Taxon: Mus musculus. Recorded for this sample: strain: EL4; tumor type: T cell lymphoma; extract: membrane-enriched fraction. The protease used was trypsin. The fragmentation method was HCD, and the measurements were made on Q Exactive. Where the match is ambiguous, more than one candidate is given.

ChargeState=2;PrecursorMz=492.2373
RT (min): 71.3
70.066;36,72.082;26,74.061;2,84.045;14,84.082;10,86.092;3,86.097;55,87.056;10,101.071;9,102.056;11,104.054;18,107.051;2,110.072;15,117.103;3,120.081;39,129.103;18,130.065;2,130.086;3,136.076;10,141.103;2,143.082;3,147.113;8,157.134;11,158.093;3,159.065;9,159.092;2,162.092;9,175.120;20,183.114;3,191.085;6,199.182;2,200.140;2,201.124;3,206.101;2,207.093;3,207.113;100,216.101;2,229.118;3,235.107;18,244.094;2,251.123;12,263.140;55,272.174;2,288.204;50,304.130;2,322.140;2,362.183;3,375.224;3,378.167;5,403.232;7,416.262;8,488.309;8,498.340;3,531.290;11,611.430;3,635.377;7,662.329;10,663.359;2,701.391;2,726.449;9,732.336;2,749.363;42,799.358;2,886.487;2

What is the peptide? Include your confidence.
- SFSMQDLR (0.99)

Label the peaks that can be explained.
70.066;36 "?",72.082;26 "?",74.061;2 "?",84.045;14 "imm Q-NH3",84.082;10 "?",86.092;3 "?",86.097;55 "imm L/I",87.056;10 "?",101.071;9 "imm Q",102.056;11 "?",104.054;18 "imm M",107.051;2 "?",110.072;15 "?",117.103;3 "?",120.081;39 "imm F",129.103;18 "?",130.065;2 "?",130.086;3 "?",136.076;10 "?",141.103;2 "?",143.082;3 "?",147.113;8 "?",157.134;11 "?",158.093;3 "y1-NH3+",159.065;9 "?",159.092;2 "?",162.092;9 "?",175.120;20 "y1+",183.114;3 "?",191.085;6 "?",199.182;2 "?",200.140;2 "?",201.124;3 "internal-DL-CO",206.101;2 "?",207.093;3 "?",207.113;100 "a2+",216.101;2 "?",229.118;3 "internal-DL",235.107;18 "b2+",244.094;2 "internal-QD",251.123;12 "?",263.140;55 "?",272.174;2 "?",288.204;50 "y2+",304.130;2 "b3-H2O+",322.140;2 "b3+",362.183;3 "?",375.224;3 "?",378.167;5 "?",403.232;7 "y3+",416.262;8 "?",488.309;8 "?",498.340;3 "?",531.290;11 "y4+",611.430;3 "?",635.377;7 "?",662.329;10 "y5+",663.359;2 "?",701.391;2 "?",726.449;9 "?",732.336;2 "y6-NH3+",749.363;42 "y6+",799.358;2 "?",886.487;2 "?"